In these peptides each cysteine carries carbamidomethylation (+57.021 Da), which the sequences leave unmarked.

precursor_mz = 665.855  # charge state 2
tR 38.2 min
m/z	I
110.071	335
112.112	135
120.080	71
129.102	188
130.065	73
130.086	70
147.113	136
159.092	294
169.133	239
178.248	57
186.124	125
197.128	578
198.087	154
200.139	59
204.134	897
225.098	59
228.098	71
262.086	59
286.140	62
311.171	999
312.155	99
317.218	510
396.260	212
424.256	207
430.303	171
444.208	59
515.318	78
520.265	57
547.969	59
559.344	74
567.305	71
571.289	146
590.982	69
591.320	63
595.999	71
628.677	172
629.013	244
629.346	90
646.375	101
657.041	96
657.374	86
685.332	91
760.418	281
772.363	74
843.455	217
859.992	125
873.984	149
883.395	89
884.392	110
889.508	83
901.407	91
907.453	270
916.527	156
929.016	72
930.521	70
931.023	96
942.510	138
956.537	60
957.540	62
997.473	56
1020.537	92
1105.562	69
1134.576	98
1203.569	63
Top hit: (+26.02)-LGNLM(+15.99)NSEIIGK
Chance of being right: 90%
Calculated mass: 1329.6962 Da
Protein: Phosphatidylglycerol--prolipoprotein diacylglyceryl transferase (lgt, A0A1P8JIK7)
Position in protein: 158-169
Precursor neutral mass: 1329.695 Da
Fragment annotation:
147.113  y1
204.134  y2
317.218  y3
430.303  y4
559.344  y5
646.375  y6
760.418  y7
907.453  y8
1020.537  y9
1134.576  y10
197.128  b2
311.171  b3
424.256  b4
571.289  b5
685.332  b6
772.363  b7
901.407  b8
129.102  y1-18
130.086  y1-17
186.124  y2-18
629.346  y6-17
843.455  y8-64
956.537  y9-64
883.395  b8-18
997.473  b9-17
112.112  a1
169.133  a2
396.260  a4
262.086  internal-M(+15.99)N
444.208  internal-NSEI
957.540  y9-64 isotope

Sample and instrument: Taxonomy: Prevotella intermedia ATCC 25611 = DSM 20706. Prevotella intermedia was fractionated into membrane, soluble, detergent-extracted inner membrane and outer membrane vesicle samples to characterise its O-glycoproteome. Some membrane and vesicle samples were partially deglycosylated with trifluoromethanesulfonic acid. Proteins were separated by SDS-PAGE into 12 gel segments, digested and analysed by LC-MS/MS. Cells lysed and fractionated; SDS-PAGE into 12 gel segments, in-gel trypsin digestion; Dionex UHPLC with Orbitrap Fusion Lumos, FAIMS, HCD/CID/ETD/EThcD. Sample conditions: strain: ATCC 25611. Proteolysis: trypsin. For these measurements the instrument was Orbitrap Fusion Lumos.